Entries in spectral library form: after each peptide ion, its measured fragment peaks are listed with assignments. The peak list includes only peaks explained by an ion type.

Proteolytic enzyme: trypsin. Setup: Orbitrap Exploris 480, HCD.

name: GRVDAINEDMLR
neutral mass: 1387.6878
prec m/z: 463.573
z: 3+
# Mass RelativeIntensity label
102.056 68 Imm-E
104.054 52 Imm-M
175.120 191 y1
244.094 28 int(NE)
271.177 25 y2-NH3
288.205 141 y2
419.245 261 y3
428.228 384 b4
471.268 79 a5
499.266 999 b5
534.273 306 y4
584.353 75 a6
612.351 266 b6
645.308 29 y5-H2O
663.318 202 y5
726.397 106 b7
760.334 171 y6-NH3
777.360 403 y6
953.430 37 b9-NH3
Estimated confidence: near certain

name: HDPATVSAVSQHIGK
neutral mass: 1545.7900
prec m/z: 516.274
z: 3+
# Mass RelativeIntensity label
110.072 325 Imm-H
129.103 999 y1-H2O
147.114 246 y1
204.137 89 y2
253.095 170 b2
345.666 156 b7-H2O²⁺
354.673 64 b7²⁺
421.186 65 b4
454.279 65 y4
504.224 209 b5-H2O
510.608 67 p-NH3³⁺
522.231 173 b5
603.289 62 b6-H2O
621.300 93 b6
652.359 117 y6-NH3
669.374 263 y6
690.312 846 b7-H2O
761.347 718 b8-H2O
768.447 113 y7
839.470 80 y8
926.517 104 y9
Estimated confidence: near certain

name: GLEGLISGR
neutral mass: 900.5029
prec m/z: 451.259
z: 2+
# Mass RelativeIntensity label
102.055 140 Imm-E
143.119 999 a2
158.094 26 y1-NH3
159.077 19 int(EG-CO)
169.062 16 int(EG-H2O)
171.114 409 b2
175.119 64 y1
187.072 61 int(EG)
215.141 37 int(LE-CO)
232.142 68 y2
243.137 18 int(LE)
282.147 35 b3-H2O
300.158 75 b3
302.148 58 y3-NH3
319.174 398 y3
329.185 24 a4
339.169 17 b4-H2O
357.177 41 b4
415.234 17 y4-NH3
432.259 519 y4
442.266 97 a5
470.264 30 b5
545.344 159 y5
602.365 931 y6
713.399 139 y7-H2O
731.408 779 y7
Estimated confidence: very likely